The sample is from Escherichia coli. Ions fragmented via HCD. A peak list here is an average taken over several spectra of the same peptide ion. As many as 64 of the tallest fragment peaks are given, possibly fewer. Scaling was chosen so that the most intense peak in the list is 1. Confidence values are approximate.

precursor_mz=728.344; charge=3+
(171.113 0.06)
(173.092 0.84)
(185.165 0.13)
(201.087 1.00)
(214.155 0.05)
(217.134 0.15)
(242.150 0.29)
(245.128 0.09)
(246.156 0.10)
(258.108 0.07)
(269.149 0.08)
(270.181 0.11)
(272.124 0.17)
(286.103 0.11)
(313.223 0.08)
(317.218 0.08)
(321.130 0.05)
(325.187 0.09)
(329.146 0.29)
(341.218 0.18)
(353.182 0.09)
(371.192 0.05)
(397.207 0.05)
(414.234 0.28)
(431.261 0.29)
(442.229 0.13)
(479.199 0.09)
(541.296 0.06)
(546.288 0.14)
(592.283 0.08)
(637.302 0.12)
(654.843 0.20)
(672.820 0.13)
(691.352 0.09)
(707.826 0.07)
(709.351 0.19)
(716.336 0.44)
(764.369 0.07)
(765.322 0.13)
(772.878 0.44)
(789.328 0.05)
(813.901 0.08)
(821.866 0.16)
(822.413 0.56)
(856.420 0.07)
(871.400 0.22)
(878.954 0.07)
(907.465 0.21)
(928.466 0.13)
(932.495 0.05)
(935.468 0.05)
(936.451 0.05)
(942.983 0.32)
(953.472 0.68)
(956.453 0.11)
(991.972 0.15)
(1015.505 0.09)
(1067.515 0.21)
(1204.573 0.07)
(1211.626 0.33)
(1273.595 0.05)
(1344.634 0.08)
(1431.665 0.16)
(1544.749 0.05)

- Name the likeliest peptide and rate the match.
    AEAGIVISAS[Phospho]HNPFYDNGIK - 98%

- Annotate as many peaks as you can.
  - b2, 201.087
- a2, 173.092
- y8, 953.472
- y15-H3PO4(2+), 822.413
- y13-H3PO4(2+), 716.336
- y14-H3PO4(2+), 772.878
- y18-H3PO4(2+), 942.983
- y4, 431.261
- b4, 329.146
- AGI internal, 242.150
- y4-NH3, 414.234
- y15(2+), 871.400
- y9, 1067.515
- y17-H3PO4(2+), 907.465
- y6, 709.351
- AGIV internal, 341.218
- b3, 272.124
- y13-H3PO4, 1431.665
- y14(2+), 821.866
- PF-CO internal, 217.134
- y18(2+), 991.972
- y5, 546.288
- y13(2+), 765.322
- b5, 442.229
- y12-H3PO4(2+), 672.820
- y11-H3PO4(2+), 637.302
- GIV internal, 270.181
- y17(2+), 956.453
- PF internal, 245.128
- y3, 317.218
- y12-H3PO4, 1344.634
- y7, 856.420
- y10, 1204.573
- EAG internal, 258.108
- y16-H3PO4(2+), 878.954
- GI internal, 171.113
- b6, 541.296
- y14-H3PO4, 1544.749
- y8-NH3, 936.451
- y8-H2O, 935.468
- EAGI internal, 371.192
- y11-H3PO4, 1273.595

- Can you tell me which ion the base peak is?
  The ion at m/z 201.087 is b2, corresponding to the first 2 residues (AE), charge 1+.

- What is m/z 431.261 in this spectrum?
  The annotation at m/z 431.261 is y4, which stands for the last 4 residues (NGIK), charge 1+.

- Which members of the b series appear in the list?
  b2, b3, b4, b5 and b6.